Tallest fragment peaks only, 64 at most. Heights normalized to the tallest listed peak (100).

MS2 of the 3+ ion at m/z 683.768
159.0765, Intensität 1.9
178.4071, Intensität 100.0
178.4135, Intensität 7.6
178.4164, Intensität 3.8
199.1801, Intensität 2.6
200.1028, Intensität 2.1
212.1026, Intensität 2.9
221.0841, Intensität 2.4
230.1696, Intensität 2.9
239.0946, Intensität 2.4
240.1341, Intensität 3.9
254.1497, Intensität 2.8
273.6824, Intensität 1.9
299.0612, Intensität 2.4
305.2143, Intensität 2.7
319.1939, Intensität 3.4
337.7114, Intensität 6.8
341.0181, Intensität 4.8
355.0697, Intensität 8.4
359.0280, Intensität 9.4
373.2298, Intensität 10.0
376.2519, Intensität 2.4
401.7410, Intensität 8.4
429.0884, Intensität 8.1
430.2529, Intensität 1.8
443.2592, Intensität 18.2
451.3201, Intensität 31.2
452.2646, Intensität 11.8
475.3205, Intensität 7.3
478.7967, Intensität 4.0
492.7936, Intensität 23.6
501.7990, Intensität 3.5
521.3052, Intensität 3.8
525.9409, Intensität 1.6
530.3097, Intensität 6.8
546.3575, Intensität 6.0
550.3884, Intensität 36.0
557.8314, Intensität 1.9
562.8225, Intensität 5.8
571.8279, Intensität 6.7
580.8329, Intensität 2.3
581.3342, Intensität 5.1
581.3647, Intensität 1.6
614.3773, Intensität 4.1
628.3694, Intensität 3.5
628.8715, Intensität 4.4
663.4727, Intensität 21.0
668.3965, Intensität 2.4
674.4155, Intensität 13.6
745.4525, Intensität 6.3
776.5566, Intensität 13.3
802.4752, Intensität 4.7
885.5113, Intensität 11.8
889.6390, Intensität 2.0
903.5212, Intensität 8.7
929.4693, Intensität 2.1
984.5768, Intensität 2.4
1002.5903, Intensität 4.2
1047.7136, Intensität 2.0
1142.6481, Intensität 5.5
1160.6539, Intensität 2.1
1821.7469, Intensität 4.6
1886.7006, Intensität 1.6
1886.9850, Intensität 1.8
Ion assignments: 451.3201 [y1 +K(+304.21)], 550.3884 [y2 +V], 663.4727 [y3 +I], 776.5566 [y4 +L], 889.6390 [y5 +L], 1047.7136 [y7 +GT], 376.2519 [b1 +(+304.21)-A], 475.3205 [b2 +V], 546.3575 [b3 +A], 674.4155 [b4 +Q], 745.4525 [b5 +A], 802.4752 [b6 +G], 903.5212 [b7 +T], 1002.5903 [b8 +V], 1160.6539 [b10 +GT], 885.5113 [b7-H2O], 984.5768 [b8-H2O], 1142.6481 [b10-H2O], 305.2143 [intact tag]
Assignment: (+304.21)-AVAQAGTVGTLLIVK(+304.21) (firm, 99%)
Modifications: a TMTpro tag on the N-terminus and a TMTpro tag on K15; Molecular formula: C81[13C]14H167N19[15N]4O25; Backbone bonds with an ion: 13 of 14; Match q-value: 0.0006; Protein: Triokinase/FMN cyclase (TKFC, Q3LXA3); Location: 95-109; Precursor neutral mass: 2048.282 Da

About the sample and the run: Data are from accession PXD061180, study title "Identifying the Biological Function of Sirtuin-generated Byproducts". The material is from Homo sapiens. Recorded for this sample: strain: HCT116; material: cell lysate; extract: soluble fraction after 48-58 °C heat gradient; multiplexed treatments: water control, O-acetyl-ADP-ribose, ADP-ribose, nicotinamide, NAD, AMP (1 mM each). Cleavage enzyme: trypsin. Fragmentation: HCD; instrument: Orbitrap Fusion Lumos.